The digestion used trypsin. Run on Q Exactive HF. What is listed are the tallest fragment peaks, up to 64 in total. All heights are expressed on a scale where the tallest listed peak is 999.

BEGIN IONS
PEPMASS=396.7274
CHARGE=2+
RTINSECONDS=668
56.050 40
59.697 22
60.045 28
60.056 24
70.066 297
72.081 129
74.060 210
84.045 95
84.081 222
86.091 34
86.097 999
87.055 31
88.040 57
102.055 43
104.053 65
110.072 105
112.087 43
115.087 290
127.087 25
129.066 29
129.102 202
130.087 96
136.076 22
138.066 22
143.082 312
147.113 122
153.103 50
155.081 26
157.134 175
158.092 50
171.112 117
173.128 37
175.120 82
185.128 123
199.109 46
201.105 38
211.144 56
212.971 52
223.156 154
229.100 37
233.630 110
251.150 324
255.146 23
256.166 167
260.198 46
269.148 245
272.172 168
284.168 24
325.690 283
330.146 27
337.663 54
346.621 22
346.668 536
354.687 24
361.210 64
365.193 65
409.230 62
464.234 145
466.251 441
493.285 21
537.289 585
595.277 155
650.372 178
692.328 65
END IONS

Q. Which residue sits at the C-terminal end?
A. R = arginine.

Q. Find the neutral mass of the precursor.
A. Mass (neutral) 791.440 Da, computed as (m/z − 1.00728) × 2.

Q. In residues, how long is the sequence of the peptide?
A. The peptide is 8 residues long.

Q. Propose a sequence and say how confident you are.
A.
* AALAGHPR [0.99]

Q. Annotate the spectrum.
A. 175.120 -> y1, 272.172 -> y2, 409.230 -> y3, 466.251 -> y4, 233.630 -> y4++, 537.289 -> y5, 269.148 -> y5++, 650.372 -> y6, 325.690 -> y6++, 361.210 -> y7++, 143.082 -> b2, 256.166 -> b3, 158.092 -> y1-NH3, 255.146 -> y2-NH3, 115.087 -> a2, 129.066 -> AG internal, 157.134 -> AL-CO internal, 185.128 -> AL internal, 70.066 -> imm(P), 86.097 -> imm(L/I), 110.072 -> imm(H), 112.087 -> imm(R-NH3)

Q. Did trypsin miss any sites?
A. No missed sites.

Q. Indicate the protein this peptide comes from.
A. Platelet-activating factor acetylhydrolase IB subunit alpha1 (PAFAH1B3, Q29460), residues 161 to 168.

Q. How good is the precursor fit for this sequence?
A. Calculated m/z 396.7274 implies an error of 0.0 ppm.